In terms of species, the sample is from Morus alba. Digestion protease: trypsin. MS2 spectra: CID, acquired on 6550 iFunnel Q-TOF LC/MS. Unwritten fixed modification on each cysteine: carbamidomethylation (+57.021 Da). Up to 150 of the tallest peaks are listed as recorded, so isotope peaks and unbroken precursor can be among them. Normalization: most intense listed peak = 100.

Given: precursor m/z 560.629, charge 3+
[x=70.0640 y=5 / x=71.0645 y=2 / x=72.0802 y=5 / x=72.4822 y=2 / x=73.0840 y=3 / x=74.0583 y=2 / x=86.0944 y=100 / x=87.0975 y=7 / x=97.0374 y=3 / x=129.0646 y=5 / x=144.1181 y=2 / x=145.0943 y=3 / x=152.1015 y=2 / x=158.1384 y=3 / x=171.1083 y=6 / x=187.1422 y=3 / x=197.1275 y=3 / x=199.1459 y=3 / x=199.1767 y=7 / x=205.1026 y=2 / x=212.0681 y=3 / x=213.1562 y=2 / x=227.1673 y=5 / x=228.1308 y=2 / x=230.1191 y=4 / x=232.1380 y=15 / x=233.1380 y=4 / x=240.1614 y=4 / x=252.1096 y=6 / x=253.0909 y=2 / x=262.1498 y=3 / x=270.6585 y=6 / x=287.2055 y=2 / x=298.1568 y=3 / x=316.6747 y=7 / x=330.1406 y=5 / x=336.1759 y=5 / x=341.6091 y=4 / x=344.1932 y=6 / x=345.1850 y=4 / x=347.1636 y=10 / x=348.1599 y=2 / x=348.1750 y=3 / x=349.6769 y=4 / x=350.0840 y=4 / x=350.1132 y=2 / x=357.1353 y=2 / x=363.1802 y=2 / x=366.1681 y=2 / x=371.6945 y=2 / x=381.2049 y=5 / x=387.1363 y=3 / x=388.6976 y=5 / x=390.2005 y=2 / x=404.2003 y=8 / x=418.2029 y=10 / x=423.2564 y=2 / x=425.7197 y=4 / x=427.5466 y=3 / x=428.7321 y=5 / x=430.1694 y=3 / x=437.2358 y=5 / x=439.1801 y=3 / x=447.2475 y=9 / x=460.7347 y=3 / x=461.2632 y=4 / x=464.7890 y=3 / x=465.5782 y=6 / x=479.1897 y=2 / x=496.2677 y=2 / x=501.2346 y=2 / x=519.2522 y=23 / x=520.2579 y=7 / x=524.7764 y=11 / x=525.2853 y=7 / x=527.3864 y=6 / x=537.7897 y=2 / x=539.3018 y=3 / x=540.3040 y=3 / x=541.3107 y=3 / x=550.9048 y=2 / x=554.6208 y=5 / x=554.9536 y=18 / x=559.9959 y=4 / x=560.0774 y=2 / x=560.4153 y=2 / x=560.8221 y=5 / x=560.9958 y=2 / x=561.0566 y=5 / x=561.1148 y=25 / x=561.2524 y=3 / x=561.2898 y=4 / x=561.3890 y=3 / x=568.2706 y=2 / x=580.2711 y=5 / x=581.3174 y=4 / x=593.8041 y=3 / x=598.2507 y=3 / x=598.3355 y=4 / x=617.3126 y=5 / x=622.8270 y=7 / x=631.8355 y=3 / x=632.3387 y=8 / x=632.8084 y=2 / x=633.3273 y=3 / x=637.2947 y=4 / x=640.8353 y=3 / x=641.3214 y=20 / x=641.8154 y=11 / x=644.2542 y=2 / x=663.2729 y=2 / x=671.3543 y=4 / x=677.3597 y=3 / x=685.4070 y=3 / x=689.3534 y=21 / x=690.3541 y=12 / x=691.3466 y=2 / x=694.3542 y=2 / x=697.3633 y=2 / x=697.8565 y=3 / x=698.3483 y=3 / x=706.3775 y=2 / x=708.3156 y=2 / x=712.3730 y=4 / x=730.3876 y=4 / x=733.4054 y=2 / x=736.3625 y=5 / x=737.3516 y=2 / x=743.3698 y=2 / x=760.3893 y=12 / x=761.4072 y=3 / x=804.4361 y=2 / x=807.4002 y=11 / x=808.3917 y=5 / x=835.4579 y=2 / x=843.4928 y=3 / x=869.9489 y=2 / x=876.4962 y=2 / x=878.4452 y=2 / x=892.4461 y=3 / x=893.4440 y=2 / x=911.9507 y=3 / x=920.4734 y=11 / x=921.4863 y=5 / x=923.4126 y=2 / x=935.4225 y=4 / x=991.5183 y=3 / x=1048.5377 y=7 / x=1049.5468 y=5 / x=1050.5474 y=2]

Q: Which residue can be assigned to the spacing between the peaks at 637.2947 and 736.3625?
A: Subtraction gives 99.0678, which matches the residue mass of valine (V) (99.0684).

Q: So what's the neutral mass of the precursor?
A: 1678.865 Da, obtained as 3 × (m/z − 1.00728).

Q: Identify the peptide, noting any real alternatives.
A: {"VDDHIGVAIAGLTADGR": 0.99}

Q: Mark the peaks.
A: 232.1380 y2, 347.1636 y3, 418.2029 y4, 519.2522 y5, 632.3387 y6, 316.6747 y6++, 689.3534 y7, 345.1850 y7++, 760.3893 y8, 437.2358 y9++, 580.2711 b5, 637.2947 b6, 736.3625 b7, 807.4002 b8, 404.2003 b8++, 920.4734 b9, 991.5183 b10, 496.2677 b10++, 1048.5377 b11, 524.7764 b11++, 581.3174 b12++, 631.8355 b13++, 330.1406 y3-NH3, 501.2346 y5-H2O, 671.3543 y7-H2O, 336.1759 y7-H2O++, 743.3698 y8-NH3, 371.6945 y8-H2O++, 428.7321 y9-NH3++, 598.3355 y13-H2O++, 622.8270 b13-H2O++, 554.6208 prec-H2O+++, 554.9536 prec-NH3+++, 129.0646 internal-AG, 253.0909 internal-DH, 72.0802 immonium V, 86.0944 immonium L/I, 87.0975 immonium L/I isotope, 520.2579 y5 isotope, 690.3541 y7 isotope, 1049.5468 b11 isotope, 1050.5474 b11 2nd isotope

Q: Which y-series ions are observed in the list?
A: y2, y3, y4, y5, y6, y7, y8 and y9.

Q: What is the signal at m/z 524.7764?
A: It is b11++ at m/z 524.7764: the first 11 residues (VDDHIGVAIAG), charge 2+.